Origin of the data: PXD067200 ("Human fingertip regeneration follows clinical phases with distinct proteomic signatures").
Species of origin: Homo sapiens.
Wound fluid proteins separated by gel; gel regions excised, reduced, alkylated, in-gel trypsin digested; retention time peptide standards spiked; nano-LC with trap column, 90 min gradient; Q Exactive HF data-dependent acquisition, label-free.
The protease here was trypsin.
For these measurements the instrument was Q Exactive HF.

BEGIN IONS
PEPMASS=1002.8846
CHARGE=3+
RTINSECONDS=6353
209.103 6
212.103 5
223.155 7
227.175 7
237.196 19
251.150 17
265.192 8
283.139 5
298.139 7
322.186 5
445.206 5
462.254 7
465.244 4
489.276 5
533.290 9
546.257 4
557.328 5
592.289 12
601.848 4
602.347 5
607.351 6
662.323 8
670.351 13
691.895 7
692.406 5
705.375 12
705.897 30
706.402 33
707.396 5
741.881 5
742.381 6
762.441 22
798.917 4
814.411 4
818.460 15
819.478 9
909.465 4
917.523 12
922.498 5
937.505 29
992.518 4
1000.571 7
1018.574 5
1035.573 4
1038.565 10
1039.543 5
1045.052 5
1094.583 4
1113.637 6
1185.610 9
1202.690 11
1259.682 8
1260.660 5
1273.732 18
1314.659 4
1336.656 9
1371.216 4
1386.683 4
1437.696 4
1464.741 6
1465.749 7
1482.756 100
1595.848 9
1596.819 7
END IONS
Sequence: LLS[-18.0106]HC[+57.0215]LLVTLAAHLPAEFTPAVHASLDK
Probability: 0.35
Other possibilities: other - 0.65
Annotated peaks: 1482.756 (y14), 706.402 (b13 2+), 937.505 (y9), 251.150 (internal HL), 670.351 (y6), 1038.565 (y10), 533.290 (y5), 1595.848 (y15), 1185.610 (y11), 1465.749 (y14-NH3), 462.254 (y4), 298.139 (internal PAE), 223.155 (internal HL-CO), 227.175 (b2), 742.381 (y14 2+ iso1), 1464.741 (y14-H2O), 209.103 (internal AH), 741.881 (y14 2+), 322.186 (internal AHL), 1045.052 (y20 2+), 445.206 (internal PAEF), 602.347 (b11 2+), 1094.583 (y21 2+), 546.257 (internal PAEFT), 1314.659 (y12), 1035.573 (b19 2+)